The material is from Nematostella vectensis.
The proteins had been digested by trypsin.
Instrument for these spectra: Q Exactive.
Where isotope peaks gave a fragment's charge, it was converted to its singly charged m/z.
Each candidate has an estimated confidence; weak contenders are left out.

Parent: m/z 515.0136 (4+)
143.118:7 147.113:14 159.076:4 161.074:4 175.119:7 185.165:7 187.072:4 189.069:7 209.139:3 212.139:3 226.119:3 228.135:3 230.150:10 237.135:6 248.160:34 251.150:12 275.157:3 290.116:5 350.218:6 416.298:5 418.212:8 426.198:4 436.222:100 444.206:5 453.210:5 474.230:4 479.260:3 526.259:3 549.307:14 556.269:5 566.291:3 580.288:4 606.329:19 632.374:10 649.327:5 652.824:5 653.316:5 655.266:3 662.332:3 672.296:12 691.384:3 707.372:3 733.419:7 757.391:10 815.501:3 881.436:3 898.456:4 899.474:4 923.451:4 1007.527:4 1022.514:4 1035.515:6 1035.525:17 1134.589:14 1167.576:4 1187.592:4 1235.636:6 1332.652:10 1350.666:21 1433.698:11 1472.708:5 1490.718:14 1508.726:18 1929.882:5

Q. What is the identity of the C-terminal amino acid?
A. Lysine, written K.

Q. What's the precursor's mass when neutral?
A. Applying (m/z − 1.00728) × 4 yields 2056.025 Da.

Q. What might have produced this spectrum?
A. ADKENNILHVTDTGIGMTK, probability 99%

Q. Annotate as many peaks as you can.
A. y1 (147.113); a2 (159.076); GM-28 internal (161.074); b2 (187.072); GM internal (189.069); HV-28 internal (209.139); NI internal (228.135); y2-18 (230.150); HV internal (237.135); y2 (248.160); LH internal (251.150); y5^2 (275.157); GMT internal (290.116); LHV internal (350.218); y4-18 (418.212); b4-18 (426.198); y4 (436.222); b4 (444.206); HVTD internal (453.210); y5 (549.307); y11^2 (580.288); y6 (606.329); b6-17 (655.266); b6 (672.296); y7 (707.372); b8-17 (881.436); b8 (898.456); y9 (923.451); a9 (1007.527); y10 (1022.514); b9 (1035.525); b10 (1134.589); b11 (1235.636); b12-18 (1332.652); b12 (1350.666); b13-18 (1433.698); b14-18 (1490.718); b14 (1508.726)

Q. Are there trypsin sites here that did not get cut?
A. The number of missed sites is 1: after K3.

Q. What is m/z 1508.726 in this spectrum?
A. m/z 1508.726 is identified as b14, representing the first 14 residues (ADKENNILHVTDTG), charge 1+.

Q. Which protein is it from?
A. Histidine kinase/HSP90-like ATPase domain-containing protein (NEMVEDRAFT_v1g181671, A7RT97), residues 141 to 159.

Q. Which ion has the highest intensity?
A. m/z 436.222 = y4; the last 4 residues (GMTK), charge 1+.